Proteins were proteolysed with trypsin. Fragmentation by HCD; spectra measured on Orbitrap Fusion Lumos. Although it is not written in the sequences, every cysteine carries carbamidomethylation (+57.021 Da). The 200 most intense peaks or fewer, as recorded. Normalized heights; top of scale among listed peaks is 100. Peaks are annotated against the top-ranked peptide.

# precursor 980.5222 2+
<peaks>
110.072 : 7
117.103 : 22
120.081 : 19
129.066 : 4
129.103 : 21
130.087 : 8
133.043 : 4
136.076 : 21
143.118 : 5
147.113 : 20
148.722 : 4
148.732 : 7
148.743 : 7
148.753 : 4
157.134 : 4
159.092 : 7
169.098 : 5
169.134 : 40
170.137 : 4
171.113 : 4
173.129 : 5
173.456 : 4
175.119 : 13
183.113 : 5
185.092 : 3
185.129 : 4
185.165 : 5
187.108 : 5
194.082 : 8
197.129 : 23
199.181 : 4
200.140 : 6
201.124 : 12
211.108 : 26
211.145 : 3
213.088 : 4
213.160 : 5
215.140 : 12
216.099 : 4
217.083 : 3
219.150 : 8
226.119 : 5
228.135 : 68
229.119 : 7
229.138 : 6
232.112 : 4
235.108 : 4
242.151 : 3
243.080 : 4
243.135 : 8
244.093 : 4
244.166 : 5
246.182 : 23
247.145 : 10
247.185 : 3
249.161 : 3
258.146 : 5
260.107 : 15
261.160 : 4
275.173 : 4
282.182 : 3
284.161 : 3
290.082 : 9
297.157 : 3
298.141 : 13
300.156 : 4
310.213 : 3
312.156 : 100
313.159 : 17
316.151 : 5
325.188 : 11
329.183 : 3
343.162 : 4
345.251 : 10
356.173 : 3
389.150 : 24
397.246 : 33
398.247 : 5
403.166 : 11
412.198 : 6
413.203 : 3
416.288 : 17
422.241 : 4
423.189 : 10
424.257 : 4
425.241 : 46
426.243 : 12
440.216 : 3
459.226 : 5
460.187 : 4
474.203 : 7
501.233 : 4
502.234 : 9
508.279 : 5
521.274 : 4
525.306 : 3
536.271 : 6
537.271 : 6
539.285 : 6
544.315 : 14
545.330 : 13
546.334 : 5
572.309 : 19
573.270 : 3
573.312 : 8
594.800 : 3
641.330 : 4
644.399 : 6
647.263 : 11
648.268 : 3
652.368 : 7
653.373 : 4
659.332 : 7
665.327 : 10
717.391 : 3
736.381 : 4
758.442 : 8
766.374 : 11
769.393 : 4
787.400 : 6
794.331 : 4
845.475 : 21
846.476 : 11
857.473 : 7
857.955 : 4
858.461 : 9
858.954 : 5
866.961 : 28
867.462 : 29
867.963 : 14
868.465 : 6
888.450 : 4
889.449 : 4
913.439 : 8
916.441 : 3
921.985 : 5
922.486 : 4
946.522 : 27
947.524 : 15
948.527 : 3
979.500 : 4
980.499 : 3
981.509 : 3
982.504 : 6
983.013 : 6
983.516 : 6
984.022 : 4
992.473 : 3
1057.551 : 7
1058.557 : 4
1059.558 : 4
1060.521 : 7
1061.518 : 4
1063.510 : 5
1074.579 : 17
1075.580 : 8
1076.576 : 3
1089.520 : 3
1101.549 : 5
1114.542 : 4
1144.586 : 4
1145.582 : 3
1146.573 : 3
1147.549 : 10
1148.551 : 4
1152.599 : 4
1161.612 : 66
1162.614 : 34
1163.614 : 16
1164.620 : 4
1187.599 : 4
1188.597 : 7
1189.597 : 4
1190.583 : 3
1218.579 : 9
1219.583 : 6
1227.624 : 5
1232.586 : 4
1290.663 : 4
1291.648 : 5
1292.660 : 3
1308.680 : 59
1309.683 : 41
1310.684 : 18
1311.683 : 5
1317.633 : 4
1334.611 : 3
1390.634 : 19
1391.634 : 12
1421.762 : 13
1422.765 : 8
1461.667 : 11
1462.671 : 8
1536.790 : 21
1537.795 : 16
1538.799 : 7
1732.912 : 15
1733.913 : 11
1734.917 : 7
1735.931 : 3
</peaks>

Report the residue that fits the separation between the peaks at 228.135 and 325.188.
The two peaks differ by 97.053; this matches proline (P), residue mass 97.053.

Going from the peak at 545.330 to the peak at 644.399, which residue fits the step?
The gap equals 99.069 and corresponds to valine (V), which has a residue mass of 99.068.

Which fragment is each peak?
147.113 = y(1); 246.182 = y(2); 345.251 = y(3); 416.288 = y(4); 545.330 = y(5); 644.399 = y(6); 758.442 = y(7); 845.475 = y(8); 946.522 = y(9); 1074.579 = y(10); 1161.612 = y(11); 1308.680 = y(12); 1421.762 = y(13); 1536.790 = y(14); 1732.912 = y(16); 866.961 = y(16)^2+; 228.135 = b(2); 325.188 = b(3); 424.257 = b(4); 539.285 = b(5); 652.368 = b(6); 129.103 = y(1)-18; 130.087 = y(1)-17; 1057.551 = y(10)-17; 1144.586 = y(11)-17; 572.309 = y(11)-18^2+; 1290.663 = y(12)-18; 1291.648 = y(12)-17; 857.955 = y(16)-18^2+; 921.985 = y(17)-18^2+; 211.108 = b(2)-17; 521.274 = b(5)-18; 200.140 = a(2); 143.118 = AV-28 internal; 169.134 = PV-28 internal; 171.113 = AV internal; 197.129 = PV internal; 201.124 = DI-28 internal; 216.099 = SQ internal; 226.119 = QP internal; 229.119 = DI internal; 235.108 = FS internal; 261.160 = IF internal; 300.156 = VEA internal; 312.156 = PVD internal; 343.162 = NVE internal; 425.241 = PVDI internal; 440.216 = QPVD internal; 120.081 = imm(F); 170.137 = PV-28 internal 13C; 229.138 = b(2) 13C; 247.185 = y(2) 13C; 313.159 = PVD internal 13C; 426.243 = PVDI internal 13C; 546.334 = y(5) 13C; 653.373 = b(6) 13C; 846.476 = y(8) 13C; 867.462 = y(16)^2+ 13C; 867.963 = y(16)^2+ 13C2; 868.465 = y(16)^2+ 13C3; 922.486 = y(17)-18^2+ 13C; 947.524 = y(9) 13C; 948.527 = y(9) 13C2; 1058.557 = y(10)-17 13C; 1059.558 = y(10)-17 13C2; 1075.580 = y(10) 13C; 1076.576 = y(10) 13C2; 1145.582 = y(11)-17 13C; 1162.614 = y(11) 13C; 1163.614 = y(11) 13C2; 1164.620 = y(11) 13C3; 1292.660 = y(12)-17 13C; 1309.683 = y(12) 13C; 1310.684 = y(12) 13C2; 1311.683 = y(12) 13C3; 1422.765 = y(13) 13C; 1537.795 = y(14) 13C; 1538.799 = y(14) 13C2; 1733.913 = y(16) 13C; 1734.917 = y(16) 13C2; 1735.931 = y(16) 13C3

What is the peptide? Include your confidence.
VQPVDIFSQTSNVEAVVK, probability 99%

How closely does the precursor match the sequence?
m/z (calc) = 980.5229; error = -0.7 ppm.